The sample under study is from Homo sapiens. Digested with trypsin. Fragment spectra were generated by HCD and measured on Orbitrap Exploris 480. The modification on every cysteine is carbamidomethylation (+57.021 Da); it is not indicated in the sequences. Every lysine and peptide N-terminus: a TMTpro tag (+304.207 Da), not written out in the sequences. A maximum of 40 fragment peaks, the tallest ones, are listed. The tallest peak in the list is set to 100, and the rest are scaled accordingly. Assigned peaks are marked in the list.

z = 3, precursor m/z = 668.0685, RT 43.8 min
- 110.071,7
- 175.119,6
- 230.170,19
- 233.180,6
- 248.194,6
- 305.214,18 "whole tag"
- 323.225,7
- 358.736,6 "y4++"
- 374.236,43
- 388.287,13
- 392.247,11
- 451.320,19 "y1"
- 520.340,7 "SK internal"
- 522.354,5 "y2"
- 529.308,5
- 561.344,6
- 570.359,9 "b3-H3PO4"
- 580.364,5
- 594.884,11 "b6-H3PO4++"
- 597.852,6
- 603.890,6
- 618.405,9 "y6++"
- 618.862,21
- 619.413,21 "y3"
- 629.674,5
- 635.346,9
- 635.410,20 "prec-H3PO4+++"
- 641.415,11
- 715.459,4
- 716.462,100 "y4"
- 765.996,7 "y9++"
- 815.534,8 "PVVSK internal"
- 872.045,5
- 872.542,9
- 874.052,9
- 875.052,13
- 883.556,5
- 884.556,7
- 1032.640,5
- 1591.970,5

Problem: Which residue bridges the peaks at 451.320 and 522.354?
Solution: A residue mass of 71.037, that of alanine (A), matches the observed gap of 71.034.

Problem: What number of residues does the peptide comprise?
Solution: Length: 10 residues.

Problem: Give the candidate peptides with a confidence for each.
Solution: S(+79.97)PVVSKPPAK
ID confidence: confident

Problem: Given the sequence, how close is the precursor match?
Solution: The calculated m/z equals 668.0688; accordingly, the error equals -0.4 ppm.

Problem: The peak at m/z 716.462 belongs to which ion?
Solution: Assignment for m/z 716.462: y4, i.e. the last 4 residues (PPAK), charge 1+.

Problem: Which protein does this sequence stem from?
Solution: TATA element modulatory factor (TMF1, P82094), residues 112 to 121.